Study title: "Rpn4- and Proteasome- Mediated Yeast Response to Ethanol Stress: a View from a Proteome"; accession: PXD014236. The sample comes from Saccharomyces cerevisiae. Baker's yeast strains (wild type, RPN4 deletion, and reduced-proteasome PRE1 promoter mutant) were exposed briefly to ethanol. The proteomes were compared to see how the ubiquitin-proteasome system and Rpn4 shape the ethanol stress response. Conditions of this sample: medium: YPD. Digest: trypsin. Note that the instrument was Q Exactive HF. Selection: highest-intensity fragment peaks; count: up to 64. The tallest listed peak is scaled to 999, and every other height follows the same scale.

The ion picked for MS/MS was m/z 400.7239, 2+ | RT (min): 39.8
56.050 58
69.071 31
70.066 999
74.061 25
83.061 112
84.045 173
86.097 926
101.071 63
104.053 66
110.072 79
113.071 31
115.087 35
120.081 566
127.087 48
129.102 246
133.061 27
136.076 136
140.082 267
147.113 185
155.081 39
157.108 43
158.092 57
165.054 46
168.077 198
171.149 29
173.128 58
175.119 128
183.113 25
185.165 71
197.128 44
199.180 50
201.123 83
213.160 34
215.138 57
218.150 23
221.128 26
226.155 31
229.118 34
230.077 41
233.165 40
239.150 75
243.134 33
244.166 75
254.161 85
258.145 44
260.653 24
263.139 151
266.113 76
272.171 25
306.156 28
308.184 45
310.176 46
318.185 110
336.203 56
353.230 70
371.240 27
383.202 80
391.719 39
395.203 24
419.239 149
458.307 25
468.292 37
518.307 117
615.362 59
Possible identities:
  QGPVRPF [0.95]
Modifications: none
Molecular formula: C37H57N11O9
Precursor mass error: -1.0 ppm
Bond coverage: 5 of 6
Assignments: 70.066 [imm P]; 120.081 [imm F]; 168.077 [b2-H2O]; 84.045 [imm Q-NH3]; 263.139 [y2]; 419.239 [y3]; 518.307 [y4]; 318.185 [b6++]; 266.113 [b3-NH3]; 353.230 [internal-PVR]; 101.071 [a1]; 615.362 [y5]; 158.092 [a2]; 308.184 [y5++]; 391.719 [precursor-H2O++]; 260.653 [b5-H2O++]